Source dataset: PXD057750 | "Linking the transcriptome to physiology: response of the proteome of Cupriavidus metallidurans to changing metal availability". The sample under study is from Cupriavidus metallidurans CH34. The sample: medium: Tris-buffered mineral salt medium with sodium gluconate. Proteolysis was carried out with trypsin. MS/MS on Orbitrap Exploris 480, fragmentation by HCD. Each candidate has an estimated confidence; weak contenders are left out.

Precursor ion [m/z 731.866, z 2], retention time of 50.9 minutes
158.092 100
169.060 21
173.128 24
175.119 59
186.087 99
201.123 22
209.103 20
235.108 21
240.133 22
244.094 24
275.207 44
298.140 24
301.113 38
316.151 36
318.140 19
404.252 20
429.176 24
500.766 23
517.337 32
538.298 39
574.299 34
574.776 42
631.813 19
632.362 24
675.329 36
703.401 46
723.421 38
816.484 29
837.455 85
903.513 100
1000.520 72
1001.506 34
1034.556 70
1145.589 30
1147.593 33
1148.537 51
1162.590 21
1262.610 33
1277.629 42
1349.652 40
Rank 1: NADQMSLADIEKK (confidence 99%)
Chemical formula: C60H103N17O23S
Intensity explained: 50%
Bond coverage: 10 of 12
Species: Cupriavidus metallidurans
Identified fragments: 275.207: y2; 404.252: y3; 517.337: y4; 632.362: y5; 703.401: y6; 816.484: y7; 903.513: y8; 1034.556: y9; 1277.629: y11; 186.087: b2; 301.113: b3; 429.176: b4; 1145.589: y10-NH3; 169.060: b2-NH3; 158.092: a2; 173.128: internal SL-CO; 201.123: internal SL; 244.094: internal DQ